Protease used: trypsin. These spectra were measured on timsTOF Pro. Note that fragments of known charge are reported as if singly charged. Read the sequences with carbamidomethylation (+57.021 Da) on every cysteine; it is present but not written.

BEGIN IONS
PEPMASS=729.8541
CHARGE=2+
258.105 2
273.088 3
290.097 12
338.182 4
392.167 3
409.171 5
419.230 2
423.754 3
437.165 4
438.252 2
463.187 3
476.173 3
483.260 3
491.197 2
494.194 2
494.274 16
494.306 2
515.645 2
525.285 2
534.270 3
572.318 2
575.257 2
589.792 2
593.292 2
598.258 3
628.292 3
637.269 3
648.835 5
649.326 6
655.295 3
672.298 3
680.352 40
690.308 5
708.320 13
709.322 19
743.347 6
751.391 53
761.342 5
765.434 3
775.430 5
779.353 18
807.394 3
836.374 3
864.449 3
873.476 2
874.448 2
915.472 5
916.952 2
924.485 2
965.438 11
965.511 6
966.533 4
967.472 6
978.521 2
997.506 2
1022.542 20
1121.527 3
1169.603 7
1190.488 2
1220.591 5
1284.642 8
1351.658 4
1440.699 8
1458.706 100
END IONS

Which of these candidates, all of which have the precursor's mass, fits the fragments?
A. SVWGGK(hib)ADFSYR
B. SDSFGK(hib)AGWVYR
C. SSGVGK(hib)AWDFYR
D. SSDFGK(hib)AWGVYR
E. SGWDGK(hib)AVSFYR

Candidate D. Ion types: b and y; matched: 2 for A, 14 for B, 3 for C, 16 for D and 2 for E.

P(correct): 90%
Labelled peaks:
b3 290.097
y2 338.182
a4 409.171
FGK(hib) internal 419.230
b4 437.165
b5-H2O 476.173
y7++ 483.260
b5 494.194
y4 494.274
y5 680.352
b6-H2O 690.308
b6 708.320
y6 751.391
b7-H2O 761.342
b7 779.353
b8 965.438
y7 965.511
y8 1022.542
b10 1121.527
y9 1169.603
y10 1284.642
precursor 1458.706